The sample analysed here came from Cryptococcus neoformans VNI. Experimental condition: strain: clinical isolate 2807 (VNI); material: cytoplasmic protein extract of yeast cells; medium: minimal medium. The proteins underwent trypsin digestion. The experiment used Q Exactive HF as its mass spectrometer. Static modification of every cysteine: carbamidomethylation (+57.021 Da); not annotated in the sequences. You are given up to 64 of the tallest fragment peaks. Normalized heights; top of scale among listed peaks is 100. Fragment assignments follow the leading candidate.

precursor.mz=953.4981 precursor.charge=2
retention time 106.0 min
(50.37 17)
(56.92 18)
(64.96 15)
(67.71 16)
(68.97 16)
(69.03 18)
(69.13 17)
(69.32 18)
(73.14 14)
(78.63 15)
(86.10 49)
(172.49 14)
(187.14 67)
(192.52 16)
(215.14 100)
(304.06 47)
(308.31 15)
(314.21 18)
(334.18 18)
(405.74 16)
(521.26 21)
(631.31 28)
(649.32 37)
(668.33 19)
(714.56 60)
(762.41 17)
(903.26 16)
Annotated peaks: [(521.26, "y_5"), (668.33, "y_6"), (215.14, "b_2"), (314.21, "b_3"), (187.14, "a_2"), (334.18, "int(VSF)"), (86.10, "L/I immonium")]
Leading candidate: TIVGNEDIPLVSFTGSEK
Posterior probability: 60%
Other contenders: n/a
Neutral mass: 1904.982 Da